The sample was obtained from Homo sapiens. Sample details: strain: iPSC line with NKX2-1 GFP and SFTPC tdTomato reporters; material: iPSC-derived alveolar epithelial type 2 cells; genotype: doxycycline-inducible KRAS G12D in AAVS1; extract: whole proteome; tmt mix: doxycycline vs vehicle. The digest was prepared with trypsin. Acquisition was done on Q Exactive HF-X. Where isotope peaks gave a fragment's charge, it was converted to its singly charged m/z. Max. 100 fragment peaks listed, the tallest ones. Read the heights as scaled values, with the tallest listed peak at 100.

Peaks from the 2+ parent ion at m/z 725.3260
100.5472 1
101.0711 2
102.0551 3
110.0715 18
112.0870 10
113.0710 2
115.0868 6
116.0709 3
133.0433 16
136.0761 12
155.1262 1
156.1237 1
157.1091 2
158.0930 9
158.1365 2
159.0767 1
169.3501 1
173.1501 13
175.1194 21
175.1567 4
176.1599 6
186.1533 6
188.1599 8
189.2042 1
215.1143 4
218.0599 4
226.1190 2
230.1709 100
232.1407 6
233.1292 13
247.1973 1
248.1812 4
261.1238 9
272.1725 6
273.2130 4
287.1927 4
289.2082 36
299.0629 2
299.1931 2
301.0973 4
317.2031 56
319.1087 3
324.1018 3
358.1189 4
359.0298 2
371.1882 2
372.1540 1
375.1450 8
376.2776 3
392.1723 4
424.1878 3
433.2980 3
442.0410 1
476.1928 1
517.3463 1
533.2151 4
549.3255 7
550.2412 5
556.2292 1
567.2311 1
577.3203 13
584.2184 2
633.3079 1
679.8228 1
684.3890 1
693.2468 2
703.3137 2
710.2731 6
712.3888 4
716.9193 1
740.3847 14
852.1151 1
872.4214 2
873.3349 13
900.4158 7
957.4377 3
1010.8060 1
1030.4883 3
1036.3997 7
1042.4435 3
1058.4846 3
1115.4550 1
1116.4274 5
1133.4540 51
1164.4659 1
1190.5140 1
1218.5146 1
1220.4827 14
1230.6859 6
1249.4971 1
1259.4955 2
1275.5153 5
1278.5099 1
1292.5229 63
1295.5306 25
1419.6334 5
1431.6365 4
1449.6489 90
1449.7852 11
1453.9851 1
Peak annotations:
mz,ion
175.1194,y1+ +R
232.1407,y2+ +G
392.1723,y3+ +C(cam)
550.2412,y5+ +GT
710.2731,y6+ +C(cam)
873.3349,y7+ +Y
1036.3997,y8+ +Y
1133.4540,y9+ +P
567.2311,y9++
317.2031,b1+ +(tmt)-S
577.3203,b3+ +PY
740.3847,b4+ +Y
900.4158,b5+ +C(cam)
957.4377,b6+ +G
1058.4846,b7+ +T
1218.5146,b8+ +C(cam)
157.1091,y1-H2O+
158.0930,y1-NH3+
215.1143,y2-NH3+
375.1450,y3-NH3+
476.1928,y4-NH3+
533.2151,y5-NH3+
693.2468,y6-NH3+
1116.4274,y9-NH3+
289.2082,a1+
549.3255,a3+
712.3888,a4+
872.4214,a5+
1030.4883,a7+
1190.5140,a8+
1449.6489,p+
301.0973,internal C(cam)GT-H2O
319.1087,internal C(cam)GT
424.1878,internal PYY
584.2184,internal PYYC(cam)
112.0870,imm(R-NH3)
133.0433,imm(C(cam))
136.0761,imm(Y)
230.1709,cleaved tag
Candidate: (tmt)-SPYYC(cam)GTC(cam)GR
How sure: 0.99
Modified residues: a TMT 6/10/11-plex tag on the N-terminus, carbamidomethylation on C5 and carbamidomethylation on C8
Calculated monoisotopic mass: 1448.6380 Da
Explained intensity: 64%
Backbone bonds with an ion: 9 of 9
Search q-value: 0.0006
Organism: Homo sapiens
Neutral mass: 1448.637 Da
Residues whose order the peaks leave open: none